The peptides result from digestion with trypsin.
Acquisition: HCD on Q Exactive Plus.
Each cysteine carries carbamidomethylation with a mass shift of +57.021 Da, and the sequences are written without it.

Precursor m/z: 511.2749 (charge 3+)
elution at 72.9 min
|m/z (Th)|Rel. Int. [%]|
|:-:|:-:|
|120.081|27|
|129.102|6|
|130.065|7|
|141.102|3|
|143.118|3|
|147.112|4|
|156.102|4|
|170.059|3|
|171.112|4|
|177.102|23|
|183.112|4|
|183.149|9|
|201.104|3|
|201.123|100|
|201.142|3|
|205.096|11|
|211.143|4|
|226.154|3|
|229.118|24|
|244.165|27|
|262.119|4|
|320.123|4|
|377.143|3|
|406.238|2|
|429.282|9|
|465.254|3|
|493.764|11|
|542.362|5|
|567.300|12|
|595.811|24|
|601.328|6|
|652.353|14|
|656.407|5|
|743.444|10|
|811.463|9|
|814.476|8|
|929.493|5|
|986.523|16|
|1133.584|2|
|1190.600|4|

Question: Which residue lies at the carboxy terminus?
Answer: The residue is lysine (K).

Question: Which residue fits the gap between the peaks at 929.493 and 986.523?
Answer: Here the gap is 57.030, a match for glycine (G) with its residue mass of 57.021.

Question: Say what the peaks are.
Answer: y1 +K = 147.112, y2 +P = 244.165, y4 +GK = 429.282, y5 +L = 542.362, y6 +N = 656.407, y7 +S = 743.444, y8 +A = 814.476, y9 +D = 929.493, y9++ = 465.254, y10 +G = 986.523, y10++ = 493.764, y11 +F = 1133.584, y11++ = 567.300, y12 +G = 1190.600, y12++ = 595.811, y13++ +I = 652.353, b2 +DI = 229.118, y1-H2O = 129.102, y2-H2O = 226.154, a2 = 201.123, internal-IG-CO = 143.118, internal-IG = 171.112, internal-GF-CO = 177.102, internal-GF = 205.096, internal-GFG = 262.119, internal-FGD = 320.123, internal-GFGD = 377.143, immonium F = 120.081

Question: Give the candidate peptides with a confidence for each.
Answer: {"DIIGFGDASNLGKPK": "99%"}